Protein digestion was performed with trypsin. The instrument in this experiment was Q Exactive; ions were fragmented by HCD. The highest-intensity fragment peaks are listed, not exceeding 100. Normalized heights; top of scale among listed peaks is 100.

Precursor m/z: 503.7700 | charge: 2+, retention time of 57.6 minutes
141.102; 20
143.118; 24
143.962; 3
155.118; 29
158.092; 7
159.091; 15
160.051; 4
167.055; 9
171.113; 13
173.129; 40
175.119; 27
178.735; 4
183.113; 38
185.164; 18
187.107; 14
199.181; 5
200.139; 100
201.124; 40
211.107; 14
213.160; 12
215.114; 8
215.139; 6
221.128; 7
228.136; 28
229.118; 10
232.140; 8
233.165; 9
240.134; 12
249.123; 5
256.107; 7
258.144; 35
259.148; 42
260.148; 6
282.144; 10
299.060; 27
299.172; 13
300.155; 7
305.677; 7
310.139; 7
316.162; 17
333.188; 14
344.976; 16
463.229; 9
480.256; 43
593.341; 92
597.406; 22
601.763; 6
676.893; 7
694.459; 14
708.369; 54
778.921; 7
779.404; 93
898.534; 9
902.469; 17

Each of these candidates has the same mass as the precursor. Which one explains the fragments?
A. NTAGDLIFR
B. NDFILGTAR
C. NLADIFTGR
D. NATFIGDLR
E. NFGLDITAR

Selected: C, NLADIFTGR.

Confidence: near certain, 99%
Explained peaks: 158.092 y1-NH3 | 175.119 y1 | 200.139 a2 | 201.124 internal DI-CO | 211.107 b2-NH3 | 215.114 y2-NH3 | 221.128 internal FT-CO | 228.136 b2 | 229.118 internal DI | 232.140 y2 | 249.123 internal FT | 282.144 b3-NH3 | 299.172 b3 | 300.155 internal LAD | 316.162 y3-NH3 | 333.188 y3 | 463.229 y4-NH3 | 480.256 y4 | 593.341 y5 | 708.369 y6 | 779.404 y7